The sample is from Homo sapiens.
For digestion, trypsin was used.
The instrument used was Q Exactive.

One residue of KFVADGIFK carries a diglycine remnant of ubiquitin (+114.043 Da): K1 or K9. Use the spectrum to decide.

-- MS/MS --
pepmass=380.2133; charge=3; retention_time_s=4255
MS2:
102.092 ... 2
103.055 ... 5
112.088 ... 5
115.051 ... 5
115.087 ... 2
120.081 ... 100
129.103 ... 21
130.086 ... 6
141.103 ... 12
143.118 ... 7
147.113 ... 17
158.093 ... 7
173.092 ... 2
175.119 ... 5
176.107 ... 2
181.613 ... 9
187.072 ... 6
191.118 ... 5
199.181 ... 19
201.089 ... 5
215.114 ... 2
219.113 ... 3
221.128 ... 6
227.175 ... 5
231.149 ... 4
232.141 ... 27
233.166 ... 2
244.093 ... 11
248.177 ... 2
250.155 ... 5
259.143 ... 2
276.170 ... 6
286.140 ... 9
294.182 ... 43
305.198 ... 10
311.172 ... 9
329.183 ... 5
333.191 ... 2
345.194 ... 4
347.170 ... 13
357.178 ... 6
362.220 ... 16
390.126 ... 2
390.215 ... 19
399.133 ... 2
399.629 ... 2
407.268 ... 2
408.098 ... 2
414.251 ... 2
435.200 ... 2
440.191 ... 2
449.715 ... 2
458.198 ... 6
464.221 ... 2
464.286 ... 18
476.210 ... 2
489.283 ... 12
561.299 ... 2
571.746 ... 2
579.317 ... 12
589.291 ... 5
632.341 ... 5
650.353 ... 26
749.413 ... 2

The observation of y2 at 294.182, b2 at 390.215 and y6 at 650.353 is consistent with K1 and inconsistent with K9. It is on K1, making the peptide K[+114.0429]FVADGIFK.

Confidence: almost certain
Fragment ions: F immonium 120.08; y2 294.18; y6 650.35; y1-H2O 129.10; b2 390.22; y4 464.29; y1 147.11; a2 362.22; y5 579.32; b3 489.28; ADG internal 244.09; VAD internal 286.14; y1-NH3 130.09; y2-H2O 276.17; ADGI internal 357.18; AD internal 187.07; y6-H2O 632.34; y3 407.27; y5-H2O 561.30